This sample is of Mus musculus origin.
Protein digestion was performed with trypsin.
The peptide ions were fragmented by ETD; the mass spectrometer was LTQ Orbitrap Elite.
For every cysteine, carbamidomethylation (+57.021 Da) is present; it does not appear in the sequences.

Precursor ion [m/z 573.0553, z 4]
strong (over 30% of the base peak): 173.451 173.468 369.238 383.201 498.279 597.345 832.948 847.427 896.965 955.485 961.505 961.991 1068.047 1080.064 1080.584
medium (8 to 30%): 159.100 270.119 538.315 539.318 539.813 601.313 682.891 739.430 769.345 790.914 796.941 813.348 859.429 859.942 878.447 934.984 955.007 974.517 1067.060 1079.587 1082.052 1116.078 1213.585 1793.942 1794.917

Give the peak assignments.
159.100 z1, 369.238 z3, 498.279 z4, 597.345 z5, 539.318 z9^2, 682.891 z12^2, 739.430 z13^2, 796.941 z14^2, 1079.587 z18^2, 270.119 c2, 383.201 c3, 813.348 c6, 1213.585 c10, 847.427 c14^2, 896.965 c15^2, 961.505 c16^2

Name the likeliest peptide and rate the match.
DHLEWDLTVSRPLNVELPR
Assignment confidence: near certain, 99%

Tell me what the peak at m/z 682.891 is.
The ion observed at m/z 682.891 is z12^2. It represents the last 12 residues (TVSRPLNVELPR), charge 2+.

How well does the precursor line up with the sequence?
The m/z calculates to 573.0551, so the error is +0.3 ppm.

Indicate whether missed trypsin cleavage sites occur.
None.

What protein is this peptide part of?
Protein-serine O-palmitoleoyltransferase porcupine (Porcn, Q9JJJ7), residues 278 to 296.